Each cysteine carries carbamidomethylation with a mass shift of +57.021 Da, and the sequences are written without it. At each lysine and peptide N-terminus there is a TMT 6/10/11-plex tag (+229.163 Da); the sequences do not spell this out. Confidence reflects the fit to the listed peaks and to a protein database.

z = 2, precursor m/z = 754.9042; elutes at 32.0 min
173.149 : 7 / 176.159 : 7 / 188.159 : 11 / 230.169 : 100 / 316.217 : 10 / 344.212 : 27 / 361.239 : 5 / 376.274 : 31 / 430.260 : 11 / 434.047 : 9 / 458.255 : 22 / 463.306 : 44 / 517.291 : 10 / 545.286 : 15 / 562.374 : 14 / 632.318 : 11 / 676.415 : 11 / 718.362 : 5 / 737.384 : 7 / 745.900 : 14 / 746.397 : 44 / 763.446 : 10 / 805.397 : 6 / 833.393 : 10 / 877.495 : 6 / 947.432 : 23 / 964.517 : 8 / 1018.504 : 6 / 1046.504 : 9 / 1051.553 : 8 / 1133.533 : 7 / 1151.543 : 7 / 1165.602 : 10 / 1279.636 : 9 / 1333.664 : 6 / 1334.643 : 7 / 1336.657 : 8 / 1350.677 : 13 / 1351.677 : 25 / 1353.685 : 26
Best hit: NNSSNSNVSK, confident, 99%
Modifications: only the fixed ones
Chemical formula: C55[13C]8H107N17[15N]2O23
Error: -3.8 ppm
Cleavages seen: 9 of 9
Source protein: Bromodomain-containing protein 4 (Brd4, Q9ESU6)
Location: 577-586
Neutral mass: 1507.794 Da
Assigned peaks:
y1	376.274
y2	463.306
y3	562.374
y4	676.415
y5	763.446
y6	877.495
y7	964.517
y8	1051.553
y9	1165.602
b1	344.212
b2	458.255
b3	545.286
b4	632.318
b6	833.393
b7	947.432
b8	1046.504
b9	1133.533
a1	316.217
a2	430.260
a3	517.291
a6	805.397
a8	1018.504
p-H2O++	745.900
p-NH3++	746.397
intact tag	230.169

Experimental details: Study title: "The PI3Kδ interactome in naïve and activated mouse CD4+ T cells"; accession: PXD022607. This sample is of Mus musculus origin. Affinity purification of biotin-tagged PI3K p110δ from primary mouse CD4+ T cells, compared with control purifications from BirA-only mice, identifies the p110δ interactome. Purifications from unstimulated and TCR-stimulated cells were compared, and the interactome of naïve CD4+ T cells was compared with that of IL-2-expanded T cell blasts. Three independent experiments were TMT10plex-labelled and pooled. The protease here was trypsin. Fragmentation: HCD; instrument: Q Exactive Plus.